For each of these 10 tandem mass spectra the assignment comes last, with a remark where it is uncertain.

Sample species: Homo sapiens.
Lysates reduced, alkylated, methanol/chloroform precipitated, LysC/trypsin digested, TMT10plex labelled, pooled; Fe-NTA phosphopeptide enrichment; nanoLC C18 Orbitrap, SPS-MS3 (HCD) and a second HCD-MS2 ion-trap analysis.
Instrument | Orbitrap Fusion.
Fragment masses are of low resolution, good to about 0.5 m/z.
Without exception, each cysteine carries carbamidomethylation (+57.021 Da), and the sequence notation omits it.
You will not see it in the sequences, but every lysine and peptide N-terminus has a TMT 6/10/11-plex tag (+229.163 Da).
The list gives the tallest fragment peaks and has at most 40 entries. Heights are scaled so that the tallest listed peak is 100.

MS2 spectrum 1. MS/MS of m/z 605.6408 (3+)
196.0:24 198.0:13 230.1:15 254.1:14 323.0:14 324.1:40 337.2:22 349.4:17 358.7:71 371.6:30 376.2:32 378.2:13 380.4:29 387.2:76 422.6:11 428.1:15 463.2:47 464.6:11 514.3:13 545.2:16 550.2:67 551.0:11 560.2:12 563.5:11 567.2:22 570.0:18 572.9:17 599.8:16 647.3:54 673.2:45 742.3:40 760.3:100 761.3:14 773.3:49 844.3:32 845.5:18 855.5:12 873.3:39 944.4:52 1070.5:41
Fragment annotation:
y(1) +K: 376.2
y(2) +S: 463.2
y(3) +S: 550.2
y(4) +P: 647.3
y(4)^2+: 324.1
b(2) +EW: 545.2
b(3) +Q: 673.2
b(3)^2+: 337.2
b(4) +S: 760.3
b(5) +L: 873.3
b(6) +A: 944.4
y(5)-H3PO4^2+: 358.7
y(6)-H3PO4: 773.3
y(6)-H3PO4^2+: 387.2
y(7)-H3PO4^2+: 422.6
b(4)-H2O: 742.3
b(8)-H3PO4: 1070.5
prec-H3PO4^3+: 572.9
prec-H2O^3+: 599.8
y(3) M+1: 551.0
b(4) M+1: 761.3
Rank 1: EWQSLAGS[Phospho]PSSK
Estimated probability: 99%
Could also be: none in contention
Modifications: phosphorylation on S8
Monoisotopic mass: 1813.9017 Da
Share of listed intensity explained: 72%
Protein: Peroxisomal bifunctional enzyme (EHHADH, Q08426)

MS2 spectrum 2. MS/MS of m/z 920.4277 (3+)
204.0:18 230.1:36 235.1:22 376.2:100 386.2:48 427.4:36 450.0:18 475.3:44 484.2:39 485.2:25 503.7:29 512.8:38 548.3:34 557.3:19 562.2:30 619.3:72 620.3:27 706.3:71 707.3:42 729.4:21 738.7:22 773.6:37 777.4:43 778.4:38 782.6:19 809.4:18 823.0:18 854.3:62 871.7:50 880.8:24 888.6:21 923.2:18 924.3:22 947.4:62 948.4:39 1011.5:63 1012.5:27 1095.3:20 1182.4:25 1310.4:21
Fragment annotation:
y(1) +K: 376.2
y(2) +V: 475.3
y(3) +S: 562.2
y(4) +G: 619.3
y(5) +S: 706.3
y(6) +A: 777.4
y(8) +SM[Oxidation]: 1011.5
b(2) +SS[Phospho]: 484.2
b(5) +PCL: 854.3
b(8)^2+ +STA: 557.3
b(11)^2+ +SQM[Oxidation]: 738.7
b(2)-H3PO4: 386.2
b(6)-H2O: 923.2
b(8)-H2O: 1095.3
b(9)-H2O: 1182.4
b(10)-H2O: 1310.4
b(11)-H2O^2+: 729.4
y(7) or b(6)-NH3: 924.3
y(4) M+1: 620.3
y(5) M+1: 707.3
y(8) M+1: 1012.5
Rank 1: SS[Phospho]PCLSTASQM[Oxidation]SSVSM[Oxidation]ASGSVK
Estimated probability: 80%
Could also be: S[Phospho]SPCLSTASQM[Oxidation]SSVSM[Oxidation]ASGSVK - 10%
Protein: Calmodulin-regulated spectrin-associated protein 1 (CAMSAP1, Q5T5Y3)

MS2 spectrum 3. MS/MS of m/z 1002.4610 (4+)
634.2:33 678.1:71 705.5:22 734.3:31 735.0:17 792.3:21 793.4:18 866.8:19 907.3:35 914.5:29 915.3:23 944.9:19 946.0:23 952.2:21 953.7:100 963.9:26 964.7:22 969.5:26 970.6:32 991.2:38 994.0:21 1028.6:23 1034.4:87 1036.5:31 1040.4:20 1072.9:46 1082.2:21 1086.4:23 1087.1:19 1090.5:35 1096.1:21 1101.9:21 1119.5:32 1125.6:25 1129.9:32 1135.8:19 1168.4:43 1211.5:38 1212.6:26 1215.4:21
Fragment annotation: no assignments
Rank 1: none found

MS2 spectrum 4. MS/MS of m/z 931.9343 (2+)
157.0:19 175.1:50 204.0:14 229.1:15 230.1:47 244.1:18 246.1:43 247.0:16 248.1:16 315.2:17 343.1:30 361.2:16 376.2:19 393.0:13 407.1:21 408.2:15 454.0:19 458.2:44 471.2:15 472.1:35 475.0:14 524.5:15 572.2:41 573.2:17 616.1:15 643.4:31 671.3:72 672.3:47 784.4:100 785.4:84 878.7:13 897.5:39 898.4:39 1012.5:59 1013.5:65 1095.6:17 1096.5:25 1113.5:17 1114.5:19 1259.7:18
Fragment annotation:
b(1) +L: 343.1
b(2) +D: 458.2
b(3) +N: 572.2
b(4) +V: 671.3
b(5) +L: 784.4
b(6) +L: 897.5
b(7) +D: 1012.5
b(8) +T: 1113.5
y(2)-H3PO4: 175.1
y(3)-H3PO4: 246.1
y(4)-H3PO4: 361.2
b(8)-H2O: 1095.6
b(8)-NH3: 1096.5
b(9)-NH3: 1259.7
a(1): 315.2
b(3) M+1: 573.2
Rank 1: LDNVLLDTYQDAS[Phospho]S
Estimated probability: 90%
Could also be: LDNVLLDTYQDASS[Phospho] - 5%
Modifications: phosphorylation on S13
Monoisotopic mass: 1861.8549 Da
Share of listed intensity explained: 49%
Protein: O-phosphoseryl-tRNA(Sec) selenium transferase (SEPSECS, Q9HD40)

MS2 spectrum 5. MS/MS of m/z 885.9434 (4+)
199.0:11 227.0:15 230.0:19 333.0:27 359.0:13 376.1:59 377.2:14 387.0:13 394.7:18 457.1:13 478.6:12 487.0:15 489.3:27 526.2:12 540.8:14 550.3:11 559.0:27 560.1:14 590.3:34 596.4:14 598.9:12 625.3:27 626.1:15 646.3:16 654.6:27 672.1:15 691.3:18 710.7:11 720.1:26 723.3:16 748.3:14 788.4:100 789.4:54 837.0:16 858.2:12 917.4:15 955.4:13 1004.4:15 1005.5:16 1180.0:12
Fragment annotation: no assignments
Rank 1: unidentified

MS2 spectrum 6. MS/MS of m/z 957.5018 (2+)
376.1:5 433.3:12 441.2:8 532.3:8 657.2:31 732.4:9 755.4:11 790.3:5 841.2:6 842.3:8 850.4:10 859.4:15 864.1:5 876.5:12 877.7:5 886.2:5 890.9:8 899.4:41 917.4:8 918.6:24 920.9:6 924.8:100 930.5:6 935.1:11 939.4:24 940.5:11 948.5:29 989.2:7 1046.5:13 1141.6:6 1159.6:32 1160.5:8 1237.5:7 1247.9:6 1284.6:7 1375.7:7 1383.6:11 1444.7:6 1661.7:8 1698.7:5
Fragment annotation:
y(2) +GK: 433.3
y(3) +V: 532.3
y(5) +TV: 732.4
y(7) +GE: 918.6
y(9) +GA: 1046.5
y(10) +L: 1159.6
y(12) +TD: 1375.7
b(5): 755.4
y(10)-H2O: 1141.6
y(13)-H3PO4: 1444.7
b(3)-H3PO4: 441.2
b(5)-H3PO4: 657.2
b(6)-H2O: 850.4
b(12)-H3PO4: 1284.6
b(13)-H3PO4: 1383.6
prec-H2O^2+: 948.5
y(10) M+1: 1160.5
Rank 1: AAS[Phospho]TDLGAGETVVGK
Estimated probability: 95%
Could also be: none in contention
Modifications: phosphorylation on S3
Monoisotopic mass: 1912.9913 Da
Share of listed intensity explained: 43%
Protein: R3H domain-containing protein 1 (R3HDM1, Q15032)

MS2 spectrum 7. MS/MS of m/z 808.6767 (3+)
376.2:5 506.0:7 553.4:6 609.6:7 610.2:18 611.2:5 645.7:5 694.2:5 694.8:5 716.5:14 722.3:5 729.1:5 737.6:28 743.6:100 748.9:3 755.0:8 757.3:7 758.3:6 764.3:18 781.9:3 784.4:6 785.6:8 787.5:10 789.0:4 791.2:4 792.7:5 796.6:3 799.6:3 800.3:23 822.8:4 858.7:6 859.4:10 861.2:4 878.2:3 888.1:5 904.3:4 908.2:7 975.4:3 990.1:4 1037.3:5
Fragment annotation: no assignments
Rank 1: unassigned

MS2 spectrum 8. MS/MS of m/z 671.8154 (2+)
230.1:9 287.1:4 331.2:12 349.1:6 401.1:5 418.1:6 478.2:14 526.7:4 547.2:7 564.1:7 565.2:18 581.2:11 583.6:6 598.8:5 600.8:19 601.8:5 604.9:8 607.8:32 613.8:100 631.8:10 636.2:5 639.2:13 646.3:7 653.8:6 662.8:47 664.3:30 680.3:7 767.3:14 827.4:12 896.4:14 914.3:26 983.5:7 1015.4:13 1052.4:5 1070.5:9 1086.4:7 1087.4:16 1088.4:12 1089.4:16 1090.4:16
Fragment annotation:
y(3) +SSR: 349.1
b(1) +T: 331.2
b(2) +F: 478.2
b(3) +S: 565.2
b(4) +V: 664.3
b(5) +Y: 827.4
y(4)-H3PO4: 418.1
y(5)-H3PO4: 581.2
y(6)-H3PO4: 680.3
y(7)-H3PO4: 767.3
y(8)-H3PO4: 914.3
b(3)-H2O: 547.2
b(4)-H2O: 646.3
b(6)-H3PO4: 896.4
b(7)-H3PO4: 983.5
b(8)-H3PO4: 1070.5
prec-H2O^2+: 662.8
Rank 1: TFSVYS[Phospho]SSR
Estimated probability: 70%
Could also be: TFSVYSSS[Phospho]R - 20%; TFSVYSS[Phospho]SR - 10%
Protein: Vacuolar protein sorting-associated protein 51 homolog (VPS51, Q9UID3)

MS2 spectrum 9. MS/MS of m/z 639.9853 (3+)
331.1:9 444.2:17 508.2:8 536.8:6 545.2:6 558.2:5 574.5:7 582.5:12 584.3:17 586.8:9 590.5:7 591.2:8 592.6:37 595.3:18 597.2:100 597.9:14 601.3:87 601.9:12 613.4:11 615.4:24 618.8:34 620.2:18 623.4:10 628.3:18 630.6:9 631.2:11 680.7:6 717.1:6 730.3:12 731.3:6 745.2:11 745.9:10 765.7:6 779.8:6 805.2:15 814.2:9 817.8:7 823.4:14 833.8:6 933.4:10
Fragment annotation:
y(7): 805.2
y(8) +Q: 933.4
y(9)^2+ +R: 545.2
y(10)^2+ +F: 618.8
y(12)^2+ +SS[Phospho]: 745.9
b(1) +T: 331.1
b(10)^2+: 730.3
b(4)-H3PO4: 584.3
b(6)-H3PO4^2+: 444.2
b(7)-H3PO4^2+: 508.2
b(9)-H3PO4^2+: 630.6
b(10)-H3PO4^2+: 680.7
b(12)-H3PO4^2+: 779.8
b(13)-H3PO4^2+: 823.4
b(8)-NH3^2+ or b(8)-H2O^2+: 597.2
Rank 1: TPSS[Phospho]FRQPFTPTSR
Estimated probability: 50%
Could also be: TPS[Phospho]SFRQPFTPTSR - 45%
Protein: Nuclear pore complex protein Nup107 (NUP107, P57740)

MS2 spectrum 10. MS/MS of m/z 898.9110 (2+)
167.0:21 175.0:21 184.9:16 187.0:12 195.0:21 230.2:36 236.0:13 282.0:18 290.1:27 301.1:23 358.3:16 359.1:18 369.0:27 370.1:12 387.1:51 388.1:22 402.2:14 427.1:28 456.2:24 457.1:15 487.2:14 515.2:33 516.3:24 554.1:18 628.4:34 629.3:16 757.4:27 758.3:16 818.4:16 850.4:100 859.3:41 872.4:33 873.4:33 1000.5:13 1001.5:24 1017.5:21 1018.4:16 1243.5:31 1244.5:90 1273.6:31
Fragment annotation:
y(3) +PSS: 290.1
y(4) +S[Phospho]: 457.1
y(5) +P: 554.1
b(1) +A: 301.1
b(2) +T: 402.2
b(3) +L: 515.2
b(4) +L: 628.4
b(5) +E: 757.4
b(6) +D: 872.4
b(7) +Q: 1000.5
b(9) +QD: 1243.5
y(2)-H2O: 175.0
y(4)-H3PO4: 359.1
y(5)-H3PO4: 456.2
a(3): 487.2
prec-H3PO4^2+: 850.4
b(4) M+1: 629.3
b(5) M+1: 758.3
Rank 1: ATLLEDQQDPS[Phospho]PSS
Estimated probability: 85%
Could also be: ATLLEDQQDPSPS[Phospho]S - 10%
Modifications: phosphorylation on S11
Monoisotopic mass: 1795.8080 Da
Share of listed intensity explained: 45%
Protein: Echinoderm microtubule-associated protein-like 4 (EML4, Q9HC35)